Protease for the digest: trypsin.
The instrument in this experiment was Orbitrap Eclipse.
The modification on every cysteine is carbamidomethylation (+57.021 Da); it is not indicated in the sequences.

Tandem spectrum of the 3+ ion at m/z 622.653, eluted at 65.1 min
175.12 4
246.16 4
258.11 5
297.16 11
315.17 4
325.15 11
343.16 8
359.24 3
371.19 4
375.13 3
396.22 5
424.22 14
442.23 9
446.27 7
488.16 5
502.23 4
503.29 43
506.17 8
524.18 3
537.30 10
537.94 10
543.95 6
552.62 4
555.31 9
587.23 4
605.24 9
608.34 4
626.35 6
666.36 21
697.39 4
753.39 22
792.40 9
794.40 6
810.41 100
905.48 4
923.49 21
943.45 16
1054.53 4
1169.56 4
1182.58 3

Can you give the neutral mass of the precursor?
(m/z − 1.00728) × 3 = 1864.937 Da.

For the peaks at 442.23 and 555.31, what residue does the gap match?
gap=113.08; residue=leucine or isoleucine (L/I); residue mass=113.08

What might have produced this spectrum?
EGGVVIAADMLGSYGSLAR
ID confidence: 0.99
Alternatives: nothing close

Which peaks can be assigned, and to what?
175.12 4 y1+
246.16 4 y2+
258.11 5 internal AAD
297.16 11 ?
315.17 4 a4+
325.15 11 b4-H2O+
343.16 8 b4+
359.24 3 y3+
371.19 4 internal IAAD
375.13 3 ?
396.22 5 ?
424.22 14 b5-H2O+
442.23 9 b5+
446.27 7 y4+
488.16 5 ?
502.23 4 ?
503.29 43 y5+
506.17 8 ?
524.18 3 ?
537.30 10 b6-H2O+
537.94 10 ?
543.95 6 ?
552.62 4 ?
555.31 9 b6+
587.23 4 ?
605.24 9 ?
608.34 4 b7-H2O+
626.35 6 b7+
666.36 21 y6+
697.39 4 b8+
753.39 22 y7+
792.40 9 y8-H2O+
794.40 6 b9-H2O+
810.41 100 y8+
905.48 4 y9-H2O+
923.49 21 y9+
943.45 16 b10+
1054.53 4 y10+
1169.56 4 y11+
1182.58 3 b13-H2O+

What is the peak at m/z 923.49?
m/z 923.49 is identified as y9+, representing the last 9 residues (LGSYGSLAR), charge 1+.